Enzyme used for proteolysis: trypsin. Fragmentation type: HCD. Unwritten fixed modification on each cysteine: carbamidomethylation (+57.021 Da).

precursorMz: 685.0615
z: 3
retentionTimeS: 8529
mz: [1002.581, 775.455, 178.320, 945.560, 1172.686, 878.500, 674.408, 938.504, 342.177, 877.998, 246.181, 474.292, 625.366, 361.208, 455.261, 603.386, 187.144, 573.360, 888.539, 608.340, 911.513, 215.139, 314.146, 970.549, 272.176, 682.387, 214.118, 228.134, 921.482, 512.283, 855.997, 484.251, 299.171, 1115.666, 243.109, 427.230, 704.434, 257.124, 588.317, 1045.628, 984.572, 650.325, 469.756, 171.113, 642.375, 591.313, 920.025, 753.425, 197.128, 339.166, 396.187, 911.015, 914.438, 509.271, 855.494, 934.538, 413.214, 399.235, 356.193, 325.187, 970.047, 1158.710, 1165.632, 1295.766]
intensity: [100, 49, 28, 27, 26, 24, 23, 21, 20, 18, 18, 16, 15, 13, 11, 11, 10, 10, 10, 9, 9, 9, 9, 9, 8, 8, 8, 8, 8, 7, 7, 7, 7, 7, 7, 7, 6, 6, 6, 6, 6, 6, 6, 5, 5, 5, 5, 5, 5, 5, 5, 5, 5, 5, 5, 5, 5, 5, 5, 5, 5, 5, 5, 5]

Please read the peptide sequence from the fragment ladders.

Precursor: m/z 685.0615; charge: 3+; neutral mass: 2052.163 Da.

y ions read from the C-terminal end; the starting point is water plus a proton (19.018):
y2 246.181: +227.163 = a gap that could be K + V
y3 361.208: +115.027 = D
y4 474.292: +113.084 = L/I
y5 573.360: +99.068 = V
y6 674.408: +101.048 = T
y7 775.455: +101.047 = T
y8 888.539: +113.084 = L/I
y9 945.560: +57.021 = G
y10 1002.581: +57.021 = G
y11 1115.666: +113.085 = L/I
y12 1172.686: +57.020 = G
Between the last y ion and the whole peptide (MH+): 880.48 = a gap that this step does not resolve

b-ion series, N-terminus onward, starting at 1.007 (a proton):
b2 214.118: +213.111 = a gap that could be G + R, or N + V
b3 342.177: +128.059 = Q
b4 455.261: +113.084 = L/I
b5 512.283: +57.022 = G
b6 625.366: +113.083 = L/I
b7 682.387: +57.021 = G
b8 753.425: +71.038 = A
b10 938.504: +185.079 = a gap that could be A + N, or G + Q
b 1165.632: +227.128 = a gap that could be A + R, or L/I + N, or Q + V

Across the two ladders, b 753.425 to the complement of y 1172.686: 128.07 = Q

These singly charged ions give only part of the sequence: [213.111]QLGLGAQGLGGLTTVLD[227.163]. Any L could be I.

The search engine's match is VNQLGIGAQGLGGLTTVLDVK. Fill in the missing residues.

213.111 Da is VN, whose residues add up to 213.111.
227.163 Da is VK, whose residues add up to 227.163.
Its calculated mass is 2052.158 Da, and the precursor gives 2052.163.

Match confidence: very high
Explained peaks: 171.113 [internal LG]; 214.118 [b2]; 228.134 [internal GIG]; 243.109 [internal NQ]; 246.181 [y2]; 257.124 [internal GAQ]; 299.171 [internal QLG]; 314.146 [internal GAQG]; 342.177 [b3]; 356.193 [internal NQL]; 361.208 [y3]; 413.214 [internal NQLG]; 455.261 [b4]; 474.292 [y4]; 512.283 [b5]; 573.360 [y5]; 608.340 [b6-NH3]; 625.366 [b6]; 674.408 [y6]; 682.387 [b7]; 753.425 [b8]; 775.455 [y7]; 888.539 [y8]; 921.482 [b10-NH3]; 938.504 [b10]; 945.560 [y9]; 984.572 [y10-H2O]; 1002.581 [y10]; 1115.666 [y11]; 1165.632 [b13]; 1172.686 [y12]
Looks chimeric with: ITQATLEHLDLLTPLFVK, 3+, precursor 684.73. Ions: 215.139 [b2]; 603.386 [y5]; 704.434 [y6]; 1045.628 [y9]; 1158.710 [y10]; 1295.766 [y11]